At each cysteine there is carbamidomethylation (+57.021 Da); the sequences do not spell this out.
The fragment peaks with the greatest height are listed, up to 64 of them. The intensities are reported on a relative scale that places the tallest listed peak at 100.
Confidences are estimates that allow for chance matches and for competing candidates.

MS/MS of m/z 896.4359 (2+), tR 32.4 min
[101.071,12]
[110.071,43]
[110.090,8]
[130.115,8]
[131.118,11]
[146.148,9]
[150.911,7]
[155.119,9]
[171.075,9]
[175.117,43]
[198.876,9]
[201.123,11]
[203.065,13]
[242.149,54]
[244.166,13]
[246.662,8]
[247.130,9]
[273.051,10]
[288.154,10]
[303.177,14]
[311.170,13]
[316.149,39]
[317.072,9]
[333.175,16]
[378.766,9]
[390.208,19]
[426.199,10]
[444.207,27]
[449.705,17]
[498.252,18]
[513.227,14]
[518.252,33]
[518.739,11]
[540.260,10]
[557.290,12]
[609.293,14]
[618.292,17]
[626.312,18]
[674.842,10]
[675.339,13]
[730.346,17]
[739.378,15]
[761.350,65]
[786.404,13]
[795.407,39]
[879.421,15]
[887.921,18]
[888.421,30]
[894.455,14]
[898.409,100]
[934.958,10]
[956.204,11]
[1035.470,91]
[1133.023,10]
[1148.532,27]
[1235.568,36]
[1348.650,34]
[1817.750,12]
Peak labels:
y1 +R 175.117
y2 +Q 303.177
y3 +S 390.208
y6 +NEQ 761.350
y7 +H 898.409
y7 2+ 449.705
y8 +H 1035.470
y10 +SI 1235.568
y10 2+ 618.292
y11 +L 1348.650
y11 2+ 674.842
y13 2+ +LQ 795.407
b2 +SD 203.065
b3 +L 316.149
b4 +Q 444.207
b5 +L 557.290
b8 +SIH 894.455
y10-H2O 2+ 609.293
y12-NH3 2+ 730.346
y13-H2O 2+ 786.404
b4-H2O 426.199
b5-NH3 540.260
b6-H2O 626.312
a3 288.154
prec-NH3 2+ 887.921
int. LS 201.123
int. LQ 242.149
imm(Q) 101.071
imm(H) 110.071
y11 2+ M+1 675.339
prec-NH3 2+ M+1 888.421
Plausible peptides: {"SDLQLSIHHNEQSQR": "99%"}
Modifications: none
Mass error: -4.9 ppm
Matched intensity: 72%
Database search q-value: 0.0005
Observed mass: 1790.857 Da
Order not fixed by the main ion series: S1-D2, S6-I7, N10-Q12

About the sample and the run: The proteins were cleaved with trypsin. Instrument and fragmentation method: Q Exactive, HCD.